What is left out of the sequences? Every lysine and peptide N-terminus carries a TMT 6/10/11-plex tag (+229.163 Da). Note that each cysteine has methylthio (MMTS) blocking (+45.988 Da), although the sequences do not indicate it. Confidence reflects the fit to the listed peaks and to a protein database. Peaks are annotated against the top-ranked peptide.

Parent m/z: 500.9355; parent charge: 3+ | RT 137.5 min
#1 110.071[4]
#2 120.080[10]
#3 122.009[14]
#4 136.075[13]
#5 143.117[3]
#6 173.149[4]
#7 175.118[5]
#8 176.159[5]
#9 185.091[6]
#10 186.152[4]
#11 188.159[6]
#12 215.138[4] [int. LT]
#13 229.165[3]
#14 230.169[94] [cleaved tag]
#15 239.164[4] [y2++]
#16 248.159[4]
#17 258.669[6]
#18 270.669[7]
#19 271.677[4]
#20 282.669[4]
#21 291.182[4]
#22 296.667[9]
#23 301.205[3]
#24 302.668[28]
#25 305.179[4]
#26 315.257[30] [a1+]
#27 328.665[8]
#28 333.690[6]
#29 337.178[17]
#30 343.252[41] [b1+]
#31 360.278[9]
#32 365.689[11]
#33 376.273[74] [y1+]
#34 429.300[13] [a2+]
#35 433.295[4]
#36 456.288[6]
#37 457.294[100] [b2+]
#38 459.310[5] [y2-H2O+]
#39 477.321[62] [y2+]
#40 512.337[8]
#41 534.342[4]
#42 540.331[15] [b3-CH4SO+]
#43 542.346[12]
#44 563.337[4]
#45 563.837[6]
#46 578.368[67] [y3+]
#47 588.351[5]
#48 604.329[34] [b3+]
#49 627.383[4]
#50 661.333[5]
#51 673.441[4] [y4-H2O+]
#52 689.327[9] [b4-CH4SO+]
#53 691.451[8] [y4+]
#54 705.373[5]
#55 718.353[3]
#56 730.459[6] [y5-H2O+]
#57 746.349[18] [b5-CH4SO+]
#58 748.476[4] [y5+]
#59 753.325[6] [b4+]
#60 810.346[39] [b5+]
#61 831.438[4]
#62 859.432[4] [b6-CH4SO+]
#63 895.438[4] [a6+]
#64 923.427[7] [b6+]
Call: INM(ox)CGLTTK (prob. 0.99)
Calculated mass: 1499.7916 Da | Bonds covered: 8 of 8 | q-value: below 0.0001 | Observed mass: 1499.785 Da

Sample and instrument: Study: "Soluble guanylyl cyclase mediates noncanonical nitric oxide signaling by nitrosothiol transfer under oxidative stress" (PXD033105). Organisms in this study: Mus musculus and Rattus norvegicus. Cleavage enzyme: trypsin. MS used: Q Exactive HF.